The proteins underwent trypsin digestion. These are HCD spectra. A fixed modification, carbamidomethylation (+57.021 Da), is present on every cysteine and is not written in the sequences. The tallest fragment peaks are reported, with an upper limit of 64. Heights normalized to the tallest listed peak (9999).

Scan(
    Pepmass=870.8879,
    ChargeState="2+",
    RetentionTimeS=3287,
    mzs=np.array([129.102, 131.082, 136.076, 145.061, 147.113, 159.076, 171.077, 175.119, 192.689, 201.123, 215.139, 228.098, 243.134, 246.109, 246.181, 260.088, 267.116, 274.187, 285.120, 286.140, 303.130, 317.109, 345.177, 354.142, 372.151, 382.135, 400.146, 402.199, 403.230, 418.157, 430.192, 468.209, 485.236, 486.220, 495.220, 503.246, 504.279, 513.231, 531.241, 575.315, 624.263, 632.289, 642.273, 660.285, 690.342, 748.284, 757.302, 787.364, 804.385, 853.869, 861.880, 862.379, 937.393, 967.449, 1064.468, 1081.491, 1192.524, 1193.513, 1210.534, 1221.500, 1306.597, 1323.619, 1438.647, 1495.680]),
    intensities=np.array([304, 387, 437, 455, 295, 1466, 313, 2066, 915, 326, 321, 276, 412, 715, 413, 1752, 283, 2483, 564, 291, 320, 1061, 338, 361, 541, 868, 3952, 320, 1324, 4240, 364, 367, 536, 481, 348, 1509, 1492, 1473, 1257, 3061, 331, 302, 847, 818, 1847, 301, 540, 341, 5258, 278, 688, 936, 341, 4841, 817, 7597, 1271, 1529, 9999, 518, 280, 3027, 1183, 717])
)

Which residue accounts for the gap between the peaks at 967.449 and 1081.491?
Here the gap is 114.042, a match for asparagine (N) with its residue mass of 114.043.

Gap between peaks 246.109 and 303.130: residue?
Taking the difference yields 57.021, in agreement with glycine (G), residue mass 57.021.

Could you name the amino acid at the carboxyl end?
That is arginine (R).

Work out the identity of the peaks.
a(2) (131.082) | immonium Y (136.076) | internal-GS (145.061) | b(2) (159.076) | y(1) (175.119) | internal-IE-CO (215.139) | b(3)-H2O (228.098) | internal-IE (243.134) | b(3) (246.109) | internal-SGD (260.088) | y(2) (274.187) | b(4)-H2O (285.120) | internal-GDI (286.140) | b(4) (303.130) | internal-GSGD (317.109) | b(5)-H2O (400.146) | y(3) (403.230) | b(5) (418.157) | a(6) (503.246) | y(4) (504.279) | b(6)-H2O (513.231) | b(6) (531.241) | y(5) (575.315) | a(7) (632.289) | b(7)-H2O (642.273) | b(7) (660.285) | y(6) (690.342) | b(8)-NH3 (757.302) | y(7)-NH3 (787.364) | y(7) (804.385) | prec-H2O++ (861.880) | prec-NH3++ (862.379) | b(9) (937.393) | y(8) (967.449) | y(9)-NH3 (1064.468) | y(9) (1081.491) | y(10)-H2O (1192.524) | y(10)-NH3 (1193.513) | y(10) (1210.534) | y(11)-NH3 (1306.597) | y(11) (1323.619) | y(12) (1438.647) | y(13) (1495.680)

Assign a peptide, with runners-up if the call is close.
TGSGDIENYNDATQ(+0.98)VR - 0.99